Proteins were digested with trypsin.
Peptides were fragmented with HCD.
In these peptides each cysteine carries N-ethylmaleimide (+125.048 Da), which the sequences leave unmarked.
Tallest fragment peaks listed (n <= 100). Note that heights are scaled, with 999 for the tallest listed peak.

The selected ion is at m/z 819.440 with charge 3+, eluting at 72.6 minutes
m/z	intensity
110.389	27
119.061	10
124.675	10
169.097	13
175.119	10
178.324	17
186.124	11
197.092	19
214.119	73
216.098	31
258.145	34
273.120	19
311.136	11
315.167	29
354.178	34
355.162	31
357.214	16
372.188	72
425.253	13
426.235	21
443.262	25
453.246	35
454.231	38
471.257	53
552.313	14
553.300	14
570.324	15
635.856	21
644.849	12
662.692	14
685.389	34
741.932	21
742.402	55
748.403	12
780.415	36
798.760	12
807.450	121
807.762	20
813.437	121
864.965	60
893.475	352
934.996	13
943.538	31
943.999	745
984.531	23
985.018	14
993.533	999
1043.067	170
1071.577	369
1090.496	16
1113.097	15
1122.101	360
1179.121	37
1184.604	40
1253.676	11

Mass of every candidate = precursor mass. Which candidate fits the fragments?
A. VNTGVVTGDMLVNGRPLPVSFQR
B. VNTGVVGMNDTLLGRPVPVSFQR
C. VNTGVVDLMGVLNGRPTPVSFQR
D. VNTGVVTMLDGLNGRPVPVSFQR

The answer is A. Series b and y, matched ions: 19 for A, 12 for B, 12 for C and 14 for D.

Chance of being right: 99%
Fragment ions: y1 at 175.119; a2 at 186.124; b2-NH3 at 197.092; b2 at 214.119; internal NT at 216.098; internal TGV at 258.145; internal NTG at 273.120; b3 at 315.167; b4-H2O at 354.178; b4-NH3 at 355.162; internal TGVV at 357.214; b4 at 372.188; a5 at 443.262; b5-H2O at 453.246; b5-NH3 at 454.231; b5 at 471.257; b6-H2O at 552.313; b6-NH3 at 553.300; b6 at 570.324; y11^2 at 635.856; y12^2 at 685.389; y13^2 at 741.932; y21^3 at 748.403; y14^2 at 807.450; p-H2O^3 at 813.437; y15^2 at 864.965; y16^2 at 893.475; y17-H2O^2 at 934.996; y8 at 943.538; y17^2 at 943.999; y18-H2O^2 at 984.531; y18-NH3^2 at 985.018; y18^2 at 993.533; y19^2 at 1043.067; y20^2 at 1071.577; y21-H2O^2 at 1113.097; y21^2 at 1122.101; y22^2 at 1179.121; y11-NH3 at 1253.676